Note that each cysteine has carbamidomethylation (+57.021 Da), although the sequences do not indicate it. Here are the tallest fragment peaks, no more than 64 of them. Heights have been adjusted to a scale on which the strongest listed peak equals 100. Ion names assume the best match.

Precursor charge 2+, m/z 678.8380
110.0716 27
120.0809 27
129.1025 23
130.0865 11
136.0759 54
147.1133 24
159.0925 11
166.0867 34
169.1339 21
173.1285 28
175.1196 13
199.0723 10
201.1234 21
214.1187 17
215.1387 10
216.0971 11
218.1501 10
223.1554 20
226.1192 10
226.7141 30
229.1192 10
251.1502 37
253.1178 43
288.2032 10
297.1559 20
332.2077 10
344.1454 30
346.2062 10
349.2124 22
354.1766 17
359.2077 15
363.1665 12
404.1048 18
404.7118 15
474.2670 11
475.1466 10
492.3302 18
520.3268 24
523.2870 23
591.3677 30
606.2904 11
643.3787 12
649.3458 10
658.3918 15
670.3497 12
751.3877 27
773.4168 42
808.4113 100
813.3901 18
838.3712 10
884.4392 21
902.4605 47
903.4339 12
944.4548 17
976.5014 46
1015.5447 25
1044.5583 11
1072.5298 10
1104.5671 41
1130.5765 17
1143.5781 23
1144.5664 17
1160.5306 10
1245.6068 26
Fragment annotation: 166.0867 y1 +F, 253.1178 y2 +S, 606.2904 y6, 251.1502 b2 +HI, 520.3268 b5 +VGI, 591.3677 b6 +A, 751.3877 b7 +C, 808.4113 b8 +G, 404.7118 b8 2+, 976.5014 b10 +PA, 1104.5671 b11 +Q, 363.1665 y3-H2O, 332.2077 b3-H2O, 223.1554 a2, 492.3302 a5, 226.1192 GPA internal, 297.1559 PAQ internal, 354.1766 GPAQ internal, 110.0716 immonium H, 120.0809 immonium F
Candidate: HIVGIACGPAQSF [very high, 99%]
Mods: only the fixed ones; Intensity explained: 41%; Bonds covered: 8 of 12; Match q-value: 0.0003; Neutral mass: 1355.661 Da; Peptide ends: one end was not made by the enzyme; Order not shown by the fragments: H1-I2, V3-I5, P9-A10

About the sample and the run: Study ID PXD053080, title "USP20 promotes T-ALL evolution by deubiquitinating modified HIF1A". Material from Homo sapiens was analysed. Sample details: material: cell lysate immunoprecipitate; genotype: USP20-Flag overexpression; treatment: anti-Flag (USP20-Flag) pull-down. The peptides result from digestion with trypsin. MS used: Orbitrap Exploris 480. Processing: isotope clusters collapsed and converted to charge 1; other peaks left as measured.